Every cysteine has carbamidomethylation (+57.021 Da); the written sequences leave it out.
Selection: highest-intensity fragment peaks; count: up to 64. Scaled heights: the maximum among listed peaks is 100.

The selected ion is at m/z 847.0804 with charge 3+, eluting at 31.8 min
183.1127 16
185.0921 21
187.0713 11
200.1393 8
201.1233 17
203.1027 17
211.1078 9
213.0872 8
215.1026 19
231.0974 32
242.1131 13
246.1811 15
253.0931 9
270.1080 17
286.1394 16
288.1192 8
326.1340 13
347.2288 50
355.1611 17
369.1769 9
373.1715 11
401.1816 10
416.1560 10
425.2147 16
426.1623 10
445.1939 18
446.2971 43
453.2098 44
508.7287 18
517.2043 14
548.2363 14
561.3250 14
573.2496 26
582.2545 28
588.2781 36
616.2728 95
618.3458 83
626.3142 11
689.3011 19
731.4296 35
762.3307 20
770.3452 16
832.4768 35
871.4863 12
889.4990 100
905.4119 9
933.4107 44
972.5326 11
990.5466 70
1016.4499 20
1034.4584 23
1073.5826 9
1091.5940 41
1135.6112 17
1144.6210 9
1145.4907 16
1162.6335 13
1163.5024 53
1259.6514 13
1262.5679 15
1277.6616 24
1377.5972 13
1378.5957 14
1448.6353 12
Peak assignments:
  246.1811 y2 +VK
  347.2288 y3 +T
  446.2971 y4 +V
  561.3250 y5 +D
  618.3458 y6 +G
  731.4296 y7 +I
  832.4768 y8 +T
  889.4990 y9 +G
  990.5466 y10 +T
  1091.5940 y11 +T
  1162.6335 y12 +A
  1277.6616 y13 +D
  201.1233 b2 +VT
  453.2098 b4 +DH
  616.2728 b5 +Y
  770.3452 b7 +PG
  933.4107 b8 +Y
  1034.4584 b9 +T
  1163.5024 b10 +E
  582.2545 b10^2
  1262.5679 b11 +V
  1377.5972 b12 +D
  689.3011 b12^2
  1448.6353 b13 +A
  871.4863 y9-18
  972.5326 y10-18
  1073.5826 y11-18
  1144.6210 y12-18
  1259.6514 y13-18
  183.1127 b2-18
  1016.4499 b9-18
  508.7287 b9-18^2
  1145.4907 b10-18
  573.2496 b10-18^2
  425.2147 a4
  588.2781 a5
  905.4119 a8
  185.0921 internal-TT-18
  187.0713 internal-DA
  203.1027 internal-TT
  213.0872 internal-TE-18
  215.1026 internal-VD
  231.0974 internal-TE
  253.0931 internal-DH
  270.1080 internal-DAT-18
  286.1394 internal-VDA
  288.1192 internal-DAT
  373.1715 internal-GDVT
  416.1560 internal-DHY
  445.1939 internal-TEVD
  517.2043 internal-TDHY
  548.2363 internal-PGYTE
  1378.5957 b12 iso1
Sequence: VTDHYPGYTEVDATTGTIGDVTVK
ID confidence: confident
Modified residues: none | Chemical formula: C111H171N27O41 | Calculated monoisotopic mass: 2538.2126 Da | Intensity explained: 91% | Backbone bonds with an ion: 19 of 23 | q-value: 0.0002

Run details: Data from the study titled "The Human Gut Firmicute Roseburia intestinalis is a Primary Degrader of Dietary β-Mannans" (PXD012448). The specimen is from Roseburia intestinalis L1-82. Recorded for this sample: strain: L1-82; genome: PRJNA30005; medium: YCFA with 0.5% acetylated galactoglucomannan; time: mid-exponential phase. Protease: trypsin. Spectra from Q Exactive, fragmentation method HCD.